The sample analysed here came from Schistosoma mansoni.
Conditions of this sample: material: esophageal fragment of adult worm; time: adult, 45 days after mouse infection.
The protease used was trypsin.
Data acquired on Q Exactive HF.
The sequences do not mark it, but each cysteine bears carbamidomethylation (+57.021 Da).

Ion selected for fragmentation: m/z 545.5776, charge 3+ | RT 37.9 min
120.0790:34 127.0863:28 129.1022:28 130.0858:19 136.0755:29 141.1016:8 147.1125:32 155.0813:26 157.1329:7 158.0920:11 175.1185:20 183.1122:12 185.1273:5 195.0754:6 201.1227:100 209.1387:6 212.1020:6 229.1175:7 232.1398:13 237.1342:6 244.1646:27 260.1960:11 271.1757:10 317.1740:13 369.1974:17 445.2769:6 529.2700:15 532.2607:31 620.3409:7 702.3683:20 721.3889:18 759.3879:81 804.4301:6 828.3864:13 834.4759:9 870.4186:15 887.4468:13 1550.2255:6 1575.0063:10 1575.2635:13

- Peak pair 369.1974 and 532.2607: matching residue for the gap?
  The distance between the peaks is 163.0633, which fits the residue mass of tyrosine (Y), 163.0633.

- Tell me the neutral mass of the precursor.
  1633.711 Da, from (m/z − 1.00728) × 3.

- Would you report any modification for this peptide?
  No modification to report.

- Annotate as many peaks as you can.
  y7 (759.3879), imm F (120.0790), y4 (532.2607), imm Y (136.0755), a2 (127.0863), b2 (155.0813), y6 (702.3683), y1 (175.1185), y3 (369.1974), y8-NH3 (870.4186), y8 (887.4468), y2 (232.1398), y1-NH3 (158.0920)

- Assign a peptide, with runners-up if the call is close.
  GPEDSDFQGGLYHGR
P(correct): 99%
Lower-ranked matches: none

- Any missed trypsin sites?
  No.

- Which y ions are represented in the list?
  y1, y2, y3, y4, y6, y7 and y8.

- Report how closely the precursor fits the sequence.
  Calc. m/z 545.5780, error -0.7 ppm.